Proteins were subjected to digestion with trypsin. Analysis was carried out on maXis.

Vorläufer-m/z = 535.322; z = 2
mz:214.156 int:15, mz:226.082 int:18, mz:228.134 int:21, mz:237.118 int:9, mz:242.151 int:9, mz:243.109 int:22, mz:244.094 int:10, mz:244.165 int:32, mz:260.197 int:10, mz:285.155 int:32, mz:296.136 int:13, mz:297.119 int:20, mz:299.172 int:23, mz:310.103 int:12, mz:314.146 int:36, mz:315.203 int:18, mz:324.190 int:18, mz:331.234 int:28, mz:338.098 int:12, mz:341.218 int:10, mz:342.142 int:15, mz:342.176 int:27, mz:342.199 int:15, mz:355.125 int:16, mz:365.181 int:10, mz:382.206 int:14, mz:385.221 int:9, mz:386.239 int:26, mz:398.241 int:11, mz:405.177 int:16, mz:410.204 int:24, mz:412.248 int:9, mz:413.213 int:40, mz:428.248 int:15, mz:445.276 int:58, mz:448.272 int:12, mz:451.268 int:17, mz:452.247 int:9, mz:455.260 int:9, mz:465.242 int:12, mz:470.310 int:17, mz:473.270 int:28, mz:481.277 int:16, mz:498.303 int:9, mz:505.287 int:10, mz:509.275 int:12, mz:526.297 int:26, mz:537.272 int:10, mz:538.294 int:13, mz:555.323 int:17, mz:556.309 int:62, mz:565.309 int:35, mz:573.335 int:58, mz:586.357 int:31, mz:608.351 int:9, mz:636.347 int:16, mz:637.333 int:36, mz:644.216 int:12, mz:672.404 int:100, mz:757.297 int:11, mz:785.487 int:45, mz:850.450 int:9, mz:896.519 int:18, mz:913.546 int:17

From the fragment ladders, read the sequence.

Neutral mass 1068.629 Da (precursor m/z 535.322, 2+).

The y ions, taken from the C-terminus, build up from water plus a proton (19.018):
y2 260.197: +241.179 = a gap (could be K + L/I, in either order)
y3 331.234: +71.037 = A
y4 445.276: +114.042 = N
y5 573.335: +128.059 = Q
y6 672.404: +99.069 = V
y7 785.487: +113.083 = L/I
y8 913.546: +128.059 = Q
What remains between the final y ion and the whole peptide (MH+)? 156.09 = a gap (could be R, or G + V, in either order)

b series from the N-terminal end, starting value H+ (1.007):
b? 285.155: +284.148 = a gap (could be Q + R, in either order)
b? 398.241: +113.086 = L/I

These singly charged ions give only part of the sequence: [156.09 Da]QLVQNA[241.179 Da]. L is written for L/I.

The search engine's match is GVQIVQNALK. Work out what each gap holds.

GV accounts for the 156.09 gap (calc. 156.090).
LK accounts for the 241.179 gap (calc. 241.179).
Calculated mass 1068.629 Da; observed 1068.629 Da.

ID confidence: 99%
Fragment ions:
m/z 260.197: y2
m/z 285.155: b3
m/z 299.172: int(NAL)
m/z 314.146: int(QNA)
m/z 331.234: y3
m/z 341.218: int(VQI)
m/z 342.176: int(VQN)
m/z 398.241: b4
m/z 413.213: int(VQNA)
m/z 428.248: y4-NH3
m/z 445.276: y4
m/z 455.260: int(IVQN)
m/z 556.309: y5-NH3
m/z 573.335: y5
m/z 672.404: y6
m/z 785.487: y7
m/z 896.519: y8-NH3
m/z 913.546: y8
Probably co-isolated: ENELLSAAPK (2+), giving b2 244.094, y2 244.165, y3 315.203, y4 386.239, y5 473.270, y6 586.357